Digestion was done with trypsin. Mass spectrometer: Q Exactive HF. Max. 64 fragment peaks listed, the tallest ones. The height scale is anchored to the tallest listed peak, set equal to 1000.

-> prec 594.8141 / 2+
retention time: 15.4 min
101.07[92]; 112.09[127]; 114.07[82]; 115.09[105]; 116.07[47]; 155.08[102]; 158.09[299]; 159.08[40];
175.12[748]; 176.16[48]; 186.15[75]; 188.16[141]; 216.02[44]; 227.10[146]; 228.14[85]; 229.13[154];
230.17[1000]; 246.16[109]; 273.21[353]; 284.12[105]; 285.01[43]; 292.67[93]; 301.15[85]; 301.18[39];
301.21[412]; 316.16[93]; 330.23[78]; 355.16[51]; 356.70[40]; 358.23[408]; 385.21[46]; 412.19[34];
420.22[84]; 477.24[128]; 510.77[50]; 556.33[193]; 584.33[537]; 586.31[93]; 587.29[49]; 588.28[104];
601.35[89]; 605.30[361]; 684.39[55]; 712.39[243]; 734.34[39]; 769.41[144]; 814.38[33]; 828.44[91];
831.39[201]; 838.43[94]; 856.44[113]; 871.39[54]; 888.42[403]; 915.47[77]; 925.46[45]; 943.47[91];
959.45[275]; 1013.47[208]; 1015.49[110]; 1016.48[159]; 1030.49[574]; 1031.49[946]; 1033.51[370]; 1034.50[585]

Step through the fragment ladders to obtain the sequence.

The precursor at m/z 594.8141, charge 2+, has a neutral mass of 1187.614 Da.

With water plus a proton (19.018) as the starting point, the y ladder from the C-terminus reads:
y1 175.12: +156.10 = R
y2 246.16: +71.04 = A
y4 420.22: +174.06 = possibly S + S
y5 477.24: +57.02 = G
y6 605.30: +128.06 = Q
y7 734.34: +129.04 = E
y8 831.39: +97.05 = P
y9 888.42: +57.03 = G
How far from the last y ion to MH+? 300.20 = A with the terminal +229.16

b ladder from the N-terminus, baseline proton = 1.007:
b1 301.21: +300.20 = A with the terminal +229.16
b2 358.23: +57.02 = G
b4 584.33: +226.10 = maybe E + P; order not shown
b5 712.39: +128.06 = Q
b6 769.41: +57.02 = G
b7 856.44: +87.03 = S
b8 943.47: +87.03 = S
The last b ion falls 227.14 short of MH+ minus water, which corresponds to maybe A + R, or L/I + N, or Q + V; order not shown

The matching sequence is [TMT6plex]-AGPEQGSSAR, which has a calculated mass of 1187.610 Da.

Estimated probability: 0.99
Ion assignments: 101.07 immonium Q, 112.09 immonium R-NH3, 155.08 internal GP, 158.09 y(1)-NH3, 159.08 internal SA, 175.12 y(1), 227.10 internal PE, 228.14 y(2)-H2O, 229.13 y(2)-NH3, 230.17 whole tag, 246.16 y(2), 273.21 a(1), 284.12 internal GPE, 301.21 b(1), 316.16 y(3)-NH3, 330.23 a(2), 355.16 internal PEQ, 358.23 b(2), 412.19 internal GPEQ, 420.22 y(4), 477.24 y(5), 556.33 a(4), 584.33 b(4), 587.29 y(6)-H2O, 588.28 y(6)-NH3, 605.30 y(6), 684.39 a(5), 712.39 b(5), 734.34 y(7), 769.41 b(6), 814.38 y(8)-NH3, 828.44 a(7), 831.39 y(8), 838.43 b(7)-H2O, 856.44 b(7), 871.39 y(9)-NH3, 888.42 y(9), 915.47 a(8), 925.46 b(8)-H2O, 943.47 b(8)